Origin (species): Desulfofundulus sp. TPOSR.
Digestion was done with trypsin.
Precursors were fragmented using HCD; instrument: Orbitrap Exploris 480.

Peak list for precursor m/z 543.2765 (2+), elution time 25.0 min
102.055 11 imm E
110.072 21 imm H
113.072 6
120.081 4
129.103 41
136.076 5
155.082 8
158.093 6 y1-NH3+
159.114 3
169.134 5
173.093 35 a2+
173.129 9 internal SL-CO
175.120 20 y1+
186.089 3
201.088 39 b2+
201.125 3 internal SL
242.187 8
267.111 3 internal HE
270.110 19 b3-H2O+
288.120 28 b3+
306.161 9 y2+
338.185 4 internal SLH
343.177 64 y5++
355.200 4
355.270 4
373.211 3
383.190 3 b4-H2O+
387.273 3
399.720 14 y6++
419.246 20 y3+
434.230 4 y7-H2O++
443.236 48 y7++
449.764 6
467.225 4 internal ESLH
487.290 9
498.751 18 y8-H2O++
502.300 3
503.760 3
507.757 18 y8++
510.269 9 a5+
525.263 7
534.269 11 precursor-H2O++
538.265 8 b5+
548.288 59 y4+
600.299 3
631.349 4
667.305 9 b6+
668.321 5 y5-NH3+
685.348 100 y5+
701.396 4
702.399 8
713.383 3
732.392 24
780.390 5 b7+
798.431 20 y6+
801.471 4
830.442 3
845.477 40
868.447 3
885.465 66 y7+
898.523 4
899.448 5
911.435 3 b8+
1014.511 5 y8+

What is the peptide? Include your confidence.
- AESLHELMR (high)

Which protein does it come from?
Adenylylsulfate reductase subunit A (SAMN02745219_03058, A0A1M6L506, Desulfofundulus thermosubterraneus), residues 549 to 557.